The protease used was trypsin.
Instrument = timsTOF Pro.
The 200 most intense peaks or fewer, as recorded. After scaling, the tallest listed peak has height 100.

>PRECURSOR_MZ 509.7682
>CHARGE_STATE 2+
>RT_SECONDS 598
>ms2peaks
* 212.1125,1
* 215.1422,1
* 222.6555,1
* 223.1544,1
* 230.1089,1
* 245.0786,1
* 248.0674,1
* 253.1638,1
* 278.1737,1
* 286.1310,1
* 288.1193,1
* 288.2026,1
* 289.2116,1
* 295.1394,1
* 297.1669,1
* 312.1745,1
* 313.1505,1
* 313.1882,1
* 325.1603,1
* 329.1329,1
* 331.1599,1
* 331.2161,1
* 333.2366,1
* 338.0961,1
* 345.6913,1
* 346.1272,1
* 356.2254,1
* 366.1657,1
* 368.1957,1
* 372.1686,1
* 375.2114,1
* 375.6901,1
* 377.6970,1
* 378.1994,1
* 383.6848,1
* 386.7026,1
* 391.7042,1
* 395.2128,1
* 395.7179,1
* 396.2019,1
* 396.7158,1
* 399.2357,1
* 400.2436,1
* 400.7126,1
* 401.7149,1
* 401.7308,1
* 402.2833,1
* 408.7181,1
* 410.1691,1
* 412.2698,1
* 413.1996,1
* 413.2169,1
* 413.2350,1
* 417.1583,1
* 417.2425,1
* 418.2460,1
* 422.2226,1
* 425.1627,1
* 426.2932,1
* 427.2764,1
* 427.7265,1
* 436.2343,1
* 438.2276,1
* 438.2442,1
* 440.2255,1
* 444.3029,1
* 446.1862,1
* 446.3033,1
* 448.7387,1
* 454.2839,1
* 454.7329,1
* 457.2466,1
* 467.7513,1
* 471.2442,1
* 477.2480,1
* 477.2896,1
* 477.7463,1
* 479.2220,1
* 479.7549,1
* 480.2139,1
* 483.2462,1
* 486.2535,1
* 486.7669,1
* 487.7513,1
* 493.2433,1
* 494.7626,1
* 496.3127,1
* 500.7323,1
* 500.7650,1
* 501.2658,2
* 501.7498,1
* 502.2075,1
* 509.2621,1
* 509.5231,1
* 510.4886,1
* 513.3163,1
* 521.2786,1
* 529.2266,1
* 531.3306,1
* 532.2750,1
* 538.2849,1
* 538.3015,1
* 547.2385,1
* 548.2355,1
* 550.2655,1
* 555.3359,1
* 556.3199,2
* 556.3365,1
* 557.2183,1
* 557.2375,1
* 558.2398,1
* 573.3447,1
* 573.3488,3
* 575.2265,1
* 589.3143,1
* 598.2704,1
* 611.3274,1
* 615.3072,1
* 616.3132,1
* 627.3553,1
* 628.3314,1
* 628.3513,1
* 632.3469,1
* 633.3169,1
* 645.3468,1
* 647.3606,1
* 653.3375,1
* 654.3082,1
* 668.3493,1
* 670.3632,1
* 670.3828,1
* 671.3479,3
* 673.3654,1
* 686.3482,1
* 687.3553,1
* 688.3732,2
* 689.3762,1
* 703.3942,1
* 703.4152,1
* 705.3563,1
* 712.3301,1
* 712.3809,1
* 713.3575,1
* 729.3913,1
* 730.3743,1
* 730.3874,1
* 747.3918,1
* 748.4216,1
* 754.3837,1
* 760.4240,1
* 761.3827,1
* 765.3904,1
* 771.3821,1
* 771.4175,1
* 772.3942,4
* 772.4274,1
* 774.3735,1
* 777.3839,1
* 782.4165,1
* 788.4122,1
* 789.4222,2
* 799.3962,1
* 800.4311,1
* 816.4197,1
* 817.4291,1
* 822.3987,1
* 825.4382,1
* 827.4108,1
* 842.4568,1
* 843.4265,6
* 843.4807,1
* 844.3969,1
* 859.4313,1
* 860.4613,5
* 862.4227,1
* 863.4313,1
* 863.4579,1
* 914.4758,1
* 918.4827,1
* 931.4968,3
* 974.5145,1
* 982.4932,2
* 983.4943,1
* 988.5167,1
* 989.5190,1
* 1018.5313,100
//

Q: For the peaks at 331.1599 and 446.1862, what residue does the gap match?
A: The separation is 115.0263, consistent with aspartate (D) at residue mass 115.0269.

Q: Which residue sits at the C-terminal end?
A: Arginine, symbol R.

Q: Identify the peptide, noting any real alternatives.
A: {"SAATDEIRR": "99%"}

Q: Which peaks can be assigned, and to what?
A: y2 = 331.22; y3 = 444.30; y4 = 573.35; y5 = 688.37; y6 = 789.42; y6^2+ = 395.21; y7 = 860.46; y8 = 931.50; b4 = 331.16; b5 = 446.19; b6 = 575.23; y3-H2O = 426.29; y3-NH3 = 427.28; y4-H2O = 555.34; y4-NH3 = 556.32; y4-H2O^2+ = 278.17; y5-H2O = 670.36; y5-NH3 = 671.35; y6-H2O = 771.42; y6-NH3 = 772.39; y6-NH3^2+ = 386.70; y7-H2O = 842.46; y7-NH3 = 843.43; y7-NH3^2+ = 422.22; y8-NH3 = 914.48; y8-H2O^2+ = 457.25; b4-H2O = 313.15; b6-H2O = 557.22; a6 = 547.24; p-H2O^2+ = 500.77; p = 1018.53; int ATD = 288.12; int TDE = 346.13; int EIR = 399.24; p-H2O^2+ iso1 = 501.27; y5 iso1 = 689.38; y6-H2O iso1 = 772.43